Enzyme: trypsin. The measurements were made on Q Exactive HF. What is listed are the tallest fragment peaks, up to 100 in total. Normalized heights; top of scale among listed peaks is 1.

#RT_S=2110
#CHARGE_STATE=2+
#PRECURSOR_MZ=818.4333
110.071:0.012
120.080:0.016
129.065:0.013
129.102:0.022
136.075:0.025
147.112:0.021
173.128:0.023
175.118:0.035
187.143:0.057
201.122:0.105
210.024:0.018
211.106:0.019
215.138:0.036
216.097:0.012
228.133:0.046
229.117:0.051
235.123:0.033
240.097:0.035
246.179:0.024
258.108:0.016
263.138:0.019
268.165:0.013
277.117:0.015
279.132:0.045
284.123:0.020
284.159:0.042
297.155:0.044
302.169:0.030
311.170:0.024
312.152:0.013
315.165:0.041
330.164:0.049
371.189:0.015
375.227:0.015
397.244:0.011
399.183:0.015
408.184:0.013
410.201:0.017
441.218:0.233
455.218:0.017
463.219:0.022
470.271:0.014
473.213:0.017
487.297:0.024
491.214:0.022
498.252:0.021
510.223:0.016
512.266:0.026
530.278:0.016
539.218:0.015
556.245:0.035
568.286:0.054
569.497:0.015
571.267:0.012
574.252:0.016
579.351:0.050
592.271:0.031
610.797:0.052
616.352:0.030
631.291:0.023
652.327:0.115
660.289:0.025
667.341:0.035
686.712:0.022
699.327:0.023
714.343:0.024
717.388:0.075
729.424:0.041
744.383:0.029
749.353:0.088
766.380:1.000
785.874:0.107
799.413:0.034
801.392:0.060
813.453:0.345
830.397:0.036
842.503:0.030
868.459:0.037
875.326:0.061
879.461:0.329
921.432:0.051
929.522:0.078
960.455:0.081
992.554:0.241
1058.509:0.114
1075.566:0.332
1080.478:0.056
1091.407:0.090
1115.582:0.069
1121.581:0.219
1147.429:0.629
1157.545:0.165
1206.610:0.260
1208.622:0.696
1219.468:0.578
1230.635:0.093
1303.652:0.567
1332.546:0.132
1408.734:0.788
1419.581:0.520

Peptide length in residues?
Residue count: 14.

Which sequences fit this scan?
VQSLSELIPIDHER 99%

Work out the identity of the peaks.
| m/z | ion |
|---|---|
| 175.118 | y1 +R |
| 441.218 | y3 +HE |
| 556.245 | y4 +D |
| 766.380 | y6 +PI |
| 879.461 | y7 +I |
| 992.554 | y8 +L |
| 1121.581 | y9 +E |
| 1208.622 | y10 +S |
| 1408.734 | y12 +SL |
| 228.133 | b2 +VQ |
| 315.165 | b3 +S |
| 539.218 | y4-NH3 |
| 749.353 | y6-NH3 |
| 211.106 | b2-NH3 |
| 297.155 | b3-H2O |
| 498.252 | b5-NH3 |
| 312.152 | int. LSE-H2O |
| 330.164 | int. LSE |
| 592.271 | int. PIDHE |
| 110.071 | imm. H |

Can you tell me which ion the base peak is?
That's y6 at m/z 766.380, in other words the last 6 residues (PIDHER), charge 1+.

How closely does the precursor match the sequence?
Theory gives m/z 818.4387; the error is then -6.6 ppm.

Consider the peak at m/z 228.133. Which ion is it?
That's b2 at m/z 228.133, in other words the first 2 residues (VQ), charge 1+.

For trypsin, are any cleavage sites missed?
Missed cleavages: none.